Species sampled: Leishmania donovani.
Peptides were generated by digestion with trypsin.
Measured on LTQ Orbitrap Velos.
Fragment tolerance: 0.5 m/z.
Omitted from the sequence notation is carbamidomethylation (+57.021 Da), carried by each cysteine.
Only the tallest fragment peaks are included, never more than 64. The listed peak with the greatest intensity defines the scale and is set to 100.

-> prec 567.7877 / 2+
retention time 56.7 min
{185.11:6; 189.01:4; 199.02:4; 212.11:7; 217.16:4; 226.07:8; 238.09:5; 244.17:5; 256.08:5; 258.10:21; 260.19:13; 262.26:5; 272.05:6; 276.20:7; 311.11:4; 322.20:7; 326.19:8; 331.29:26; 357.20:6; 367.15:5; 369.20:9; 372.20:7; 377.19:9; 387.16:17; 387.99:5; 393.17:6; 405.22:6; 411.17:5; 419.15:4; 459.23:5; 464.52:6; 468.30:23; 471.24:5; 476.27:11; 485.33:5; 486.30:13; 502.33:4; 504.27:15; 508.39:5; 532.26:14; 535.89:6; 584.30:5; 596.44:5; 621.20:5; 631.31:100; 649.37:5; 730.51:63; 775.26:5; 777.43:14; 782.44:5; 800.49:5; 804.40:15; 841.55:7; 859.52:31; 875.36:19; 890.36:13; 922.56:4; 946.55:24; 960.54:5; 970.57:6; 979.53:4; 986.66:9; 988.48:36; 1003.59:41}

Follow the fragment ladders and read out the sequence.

At charge 2+, a precursor m/z of 567.7877 gives a neutral mass of 1133.561 Da.

Starting from water plus a proton (19.018), the y series reads from the C-terminus:
y2 260.19: +241.17 = a mass that would fit K/Q + L/I
y3 331.29: +71.10 = A
y4 468.30: +137.01 = H
y5 631.31: +163.01 = Y
y6 730.51: +99.20 = V
y7 859.52: +129.01 = E
y8 946.55: +87.03 = S
y9 1003.59: +57.04 = G
What is left from the last y ion to MH+: 130.98 = M

Stepping through the b ions from the N-terminus, beginning from a proton (1.007):
b? 276.20: +275.19 = a mass that would fit C(+57.02) + D, or F + K/Q, or K/Q + M(+15.99)
b? 405.22: +129.02 = E
b? 504.27: +99.05 = V
b? 804.40: +300.13 = a mass that would fit H + Y, or N + W
b? 875.36: +70.96 = A
b? 988.48: +113.12 = L/I
From the last b ion up to MH+ less water: 128.08 = K/Q

This spectrum was matched to MGSEVYHALK, which has a computed mass of 1133.554 Da. Telling L from I or K from Q takes more than these masses.

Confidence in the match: almost certain
Assignments:
  258.10 b3-H2O
  260.19 y2
  276.20 b3
  331.29 y3
  377.19 a4
  387.16 b4-H2O
  387.99 b4-H2O 13C
  405.22 b4
  468.30 y4
  476.27 a5
  486.30 b5-H2O
  502.33 y9++
  504.27 b5
  631.31 y5
  649.37 b6-H2O
  730.51 y6
  804.40 b7
  841.55 y7-H2O
  859.52 y7
  875.36 b8
  946.55 y8
  960.54 a9
  970.57 b9-H2O
  988.48 b9
  1003.59 y9